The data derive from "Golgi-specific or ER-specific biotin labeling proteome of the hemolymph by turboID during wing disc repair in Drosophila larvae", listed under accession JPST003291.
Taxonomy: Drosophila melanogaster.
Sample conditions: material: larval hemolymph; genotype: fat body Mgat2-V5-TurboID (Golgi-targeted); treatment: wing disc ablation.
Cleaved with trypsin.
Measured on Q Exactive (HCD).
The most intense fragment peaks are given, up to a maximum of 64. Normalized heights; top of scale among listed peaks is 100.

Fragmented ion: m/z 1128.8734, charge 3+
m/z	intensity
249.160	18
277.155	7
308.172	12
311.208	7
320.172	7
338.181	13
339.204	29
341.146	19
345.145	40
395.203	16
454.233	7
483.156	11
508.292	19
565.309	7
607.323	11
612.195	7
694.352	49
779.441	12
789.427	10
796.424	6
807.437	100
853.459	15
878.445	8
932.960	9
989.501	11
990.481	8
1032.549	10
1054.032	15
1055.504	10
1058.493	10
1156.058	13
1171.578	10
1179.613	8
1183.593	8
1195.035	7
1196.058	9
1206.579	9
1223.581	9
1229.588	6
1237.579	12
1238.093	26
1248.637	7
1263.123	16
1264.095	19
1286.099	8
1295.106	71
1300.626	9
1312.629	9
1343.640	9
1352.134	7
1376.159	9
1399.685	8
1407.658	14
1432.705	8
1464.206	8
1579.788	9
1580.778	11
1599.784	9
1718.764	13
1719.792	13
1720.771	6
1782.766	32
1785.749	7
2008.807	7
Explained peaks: [(345.145, "y2"), (796.424, "y6"), (338.181, "b3"), (395.203, "b4"), (508.292, "b5"), (565.309, "b6"), (694.352, "b7"), (807.437, "b8"), (1032.549, "b10"), (1179.613, "b11"), (1599.784, "b14"), (932.960, "b16^2"), (989.501, "b17^2"), (1054.032, "b18^2"), (1156.058, "b20^2"), (1237.579, "b21^2"), (1295.106, "b22^2"), (1343.640, "b23^2"), (1407.658, "b24^2"), (1464.206, "b25^2"), (320.172, "b3-18"), (789.427, "b8-18"), (1248.637, "b12-18"), (1286.099, "b22-18^2"), (779.441, "a8"), (249.160, "internal IY-28"), (277.155, "internal IY"), (308.172, "internal HGL"), (339.204, "internal IPQ"), (341.146, "internal DPQ"), (454.233, "internal DPQL"), (483.156, "internal M(ox)GYD")]
Plausible peptides:
* LSHGLGEIPQFSWFHQIEM(ox)GYDPQLIYY - 0.99
Mods: oxidation on M19; Chemical formula: C160H222N36O44S; Calculated mass: 3383.5961 Da; Mass error: +0.7 ppm; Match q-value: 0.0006; From protein: Larval serum protein 1 alpha chain (Lsp1alpha, P11995); Position in protein: 370-397; Organism: Drosophila melanogaster; Precursor neutral mass: 3383.598 Da; Order taken from the database: L1-H3, P9-Q10, S12-F14, H15-Q16, M19-G20